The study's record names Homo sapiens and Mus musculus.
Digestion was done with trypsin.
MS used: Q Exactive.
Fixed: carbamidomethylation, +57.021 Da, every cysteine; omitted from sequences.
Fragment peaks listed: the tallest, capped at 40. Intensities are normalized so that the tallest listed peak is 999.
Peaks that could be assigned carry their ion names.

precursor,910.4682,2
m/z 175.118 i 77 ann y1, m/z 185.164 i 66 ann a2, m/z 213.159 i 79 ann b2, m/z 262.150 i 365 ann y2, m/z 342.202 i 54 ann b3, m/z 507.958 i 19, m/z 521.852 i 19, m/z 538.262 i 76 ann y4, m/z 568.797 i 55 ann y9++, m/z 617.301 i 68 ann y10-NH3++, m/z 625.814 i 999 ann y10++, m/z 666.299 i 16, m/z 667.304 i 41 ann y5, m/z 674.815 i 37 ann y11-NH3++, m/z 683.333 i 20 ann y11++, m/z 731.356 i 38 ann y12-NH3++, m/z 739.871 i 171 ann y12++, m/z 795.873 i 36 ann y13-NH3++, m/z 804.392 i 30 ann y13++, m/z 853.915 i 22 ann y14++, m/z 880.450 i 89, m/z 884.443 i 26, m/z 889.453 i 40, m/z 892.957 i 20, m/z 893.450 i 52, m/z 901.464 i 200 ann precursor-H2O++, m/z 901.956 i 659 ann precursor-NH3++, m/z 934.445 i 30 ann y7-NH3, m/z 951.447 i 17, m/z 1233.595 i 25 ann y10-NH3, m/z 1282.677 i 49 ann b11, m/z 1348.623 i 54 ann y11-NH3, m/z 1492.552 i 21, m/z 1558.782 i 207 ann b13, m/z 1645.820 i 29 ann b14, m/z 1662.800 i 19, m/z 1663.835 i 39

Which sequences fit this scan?
LVEIDNGKQREFESR
ID confidence: almost certain, 99%